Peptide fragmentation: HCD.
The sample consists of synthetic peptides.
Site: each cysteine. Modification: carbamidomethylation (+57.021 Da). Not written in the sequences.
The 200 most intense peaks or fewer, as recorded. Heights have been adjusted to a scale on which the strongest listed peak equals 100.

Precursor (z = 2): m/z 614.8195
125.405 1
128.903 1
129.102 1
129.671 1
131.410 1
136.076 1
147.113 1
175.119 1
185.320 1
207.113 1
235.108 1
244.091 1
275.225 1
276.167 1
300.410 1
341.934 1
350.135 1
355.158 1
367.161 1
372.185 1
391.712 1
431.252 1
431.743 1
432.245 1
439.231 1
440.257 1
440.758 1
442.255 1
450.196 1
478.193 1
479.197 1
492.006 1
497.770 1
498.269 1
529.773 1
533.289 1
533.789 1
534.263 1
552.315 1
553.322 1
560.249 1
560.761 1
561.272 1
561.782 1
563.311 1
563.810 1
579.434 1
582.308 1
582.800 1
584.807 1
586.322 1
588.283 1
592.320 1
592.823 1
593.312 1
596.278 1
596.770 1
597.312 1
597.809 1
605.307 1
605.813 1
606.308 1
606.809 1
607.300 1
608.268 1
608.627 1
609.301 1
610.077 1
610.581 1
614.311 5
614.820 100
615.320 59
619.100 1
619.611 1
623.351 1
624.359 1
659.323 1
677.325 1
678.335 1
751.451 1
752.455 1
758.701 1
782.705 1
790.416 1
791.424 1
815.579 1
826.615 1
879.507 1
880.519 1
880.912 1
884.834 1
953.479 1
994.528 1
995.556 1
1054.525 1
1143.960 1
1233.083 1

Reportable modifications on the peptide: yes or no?
No, nothing to report.

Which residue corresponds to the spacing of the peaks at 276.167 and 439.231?
The distance between the peaks is 163.064, which fits the residue mass of tyrosine (Y), 163.063.

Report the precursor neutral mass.
Applying (m/z − 1.00728) × 2 yields 1227.624 Da.

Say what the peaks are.
175.12 (y1 +R), 276.17 (y2 +T), 439.23 (y3 +Y), 552.32 (y4 +L), 623.35 (y5 +A), 751.45 (y6 +K), 879.51 (y7 +Q), 440.26 (y7(2+)), 994.53 (y8 +D), 497.77 (y8(2+)), 533.29 (y9(2+) +A), 235.11 (b2 +YA), 350.14 (b3 +D), 478.19 (b4 +Q), 677.33 (b6 +KA), 790.42 (b7 +L), 953.48 (b8 +Y), 1054.53 (b9 +T), 431.25 (y7-18(2+)), 431.74 (y7-17(2+)), 588.28 (b5-18), 659.32 (b6-18), 207.11 (a2), 450.20 (a4), 605.81 (parent-18(2+)), 606.31 (parent-17(2+)), 614.82 (parent(2+)), 244.09 (DQ internal), 136.08 (immonium Y), 432.25 (y7-17(2+)+i), 440.76 (y7(2+)+i), 479.20 (b4+i), 498.27 (y8(2+)+i), 533.79 (y9(2+)+i), 553.32 (y4+i), 606.81 (parent-17(2+)+i), 615.32 (parent(2+)+i), 624.36 (y5+i), 752.46 (y6+i), 791.42 (b7+i)

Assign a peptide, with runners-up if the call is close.
YADQKALYTR, probability 99%

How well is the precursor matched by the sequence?
Calc. m/z 614.8197, error -0.3 ppm.

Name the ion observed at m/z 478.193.
m/z 478.193 = b4; the first 4 residues (YADQ), charge 1+.